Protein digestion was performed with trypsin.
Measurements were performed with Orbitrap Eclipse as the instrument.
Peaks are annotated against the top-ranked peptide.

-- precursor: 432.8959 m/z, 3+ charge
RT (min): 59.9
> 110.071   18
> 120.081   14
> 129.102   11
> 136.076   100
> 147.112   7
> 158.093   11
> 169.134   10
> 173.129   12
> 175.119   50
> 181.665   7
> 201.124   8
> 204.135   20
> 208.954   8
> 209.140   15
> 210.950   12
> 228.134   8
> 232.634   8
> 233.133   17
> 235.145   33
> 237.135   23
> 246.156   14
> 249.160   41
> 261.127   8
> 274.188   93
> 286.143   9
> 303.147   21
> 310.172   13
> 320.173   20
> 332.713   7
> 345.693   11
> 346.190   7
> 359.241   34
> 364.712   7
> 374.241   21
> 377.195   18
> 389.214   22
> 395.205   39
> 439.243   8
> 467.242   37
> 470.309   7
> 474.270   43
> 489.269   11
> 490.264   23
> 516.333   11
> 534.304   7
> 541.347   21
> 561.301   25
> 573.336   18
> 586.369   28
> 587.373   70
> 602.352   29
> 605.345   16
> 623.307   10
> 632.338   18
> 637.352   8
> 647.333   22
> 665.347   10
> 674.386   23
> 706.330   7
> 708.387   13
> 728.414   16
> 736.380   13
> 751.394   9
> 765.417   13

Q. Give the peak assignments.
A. 175.119 is y1+ +R; 274.188 is y2+ +V; 389.214 is y3+ +D; 490.264 is y4+ +T; 561.301 is y5+ +A; 632.338 is y6+ +A; 320.173 is b2+ +YR; 467.242 is b3+ +F; 665.347 is b5+ +PT; 736.380 is b6+ +A; 158.093 is y1-NH3+; 303.147 is b2-NH3+; 647.333 is b5-H2O+; 395.205 is b7-H2O++; 439.243 is a3+; 708.387 is a6+; 120.081 is immonium F; 136.076 is immonium Y

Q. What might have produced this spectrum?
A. YRFPTAATDVR (confidence 0.99)